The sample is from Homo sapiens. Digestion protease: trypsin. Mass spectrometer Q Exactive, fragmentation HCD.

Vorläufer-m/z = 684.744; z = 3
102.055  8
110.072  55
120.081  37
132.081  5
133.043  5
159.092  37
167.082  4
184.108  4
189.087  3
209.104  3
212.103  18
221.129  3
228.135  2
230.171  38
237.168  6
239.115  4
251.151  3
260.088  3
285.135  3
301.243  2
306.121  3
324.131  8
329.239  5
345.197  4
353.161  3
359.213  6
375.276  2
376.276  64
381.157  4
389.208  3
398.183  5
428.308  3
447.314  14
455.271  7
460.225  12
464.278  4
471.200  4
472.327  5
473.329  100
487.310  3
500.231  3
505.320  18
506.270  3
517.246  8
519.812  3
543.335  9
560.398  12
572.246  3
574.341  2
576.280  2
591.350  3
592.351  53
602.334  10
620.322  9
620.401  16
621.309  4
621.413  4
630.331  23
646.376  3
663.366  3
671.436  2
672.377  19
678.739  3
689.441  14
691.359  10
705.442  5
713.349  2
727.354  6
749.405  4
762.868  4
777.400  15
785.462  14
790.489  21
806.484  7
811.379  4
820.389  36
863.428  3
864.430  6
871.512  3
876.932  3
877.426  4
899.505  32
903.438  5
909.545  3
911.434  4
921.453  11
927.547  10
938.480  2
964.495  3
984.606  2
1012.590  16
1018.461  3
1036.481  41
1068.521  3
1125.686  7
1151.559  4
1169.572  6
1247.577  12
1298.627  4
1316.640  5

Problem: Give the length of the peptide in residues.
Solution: 14 residues in total.

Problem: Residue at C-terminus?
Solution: Lysine (K)

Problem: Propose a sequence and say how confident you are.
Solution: [+229.1629]-VVDELNLLHTELAK[+229.1629]
Assignment confidence: 99%

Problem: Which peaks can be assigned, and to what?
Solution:
m/z 102.055: imm(E)
m/z 110.072: imm(H)
m/z 230.171: tag ion
m/z 301.243: a1
m/z 329.239: b1
m/z 376.276: y1
m/z 428.308: b2
m/z 447.314: y2
m/z 455.271: y6-H2O²⁺
m/z 464.278: y6²⁺
m/z 543.335: b3
m/z 560.398: y3
m/z 671.436: y4-H2O
m/z 672.377: b4
m/z 678.739: parent-H2O³⁺
m/z 689.441: y4
m/z 785.462: b5
m/z 790.489: y5
m/z 871.512: a6
m/z 899.505: b6
m/z 909.545: y6-H2O
m/z 927.547: y6
m/z 1012.590: b7

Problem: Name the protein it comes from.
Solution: DCC-interacting protein 13-beta (APPL2, Q8NEU8), residues 92 to 105.

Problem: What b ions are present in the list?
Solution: b1, b2, b3, b4, b5, b6 and b7.

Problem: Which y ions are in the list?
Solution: y1, y2, y3, y4, y5 and y6.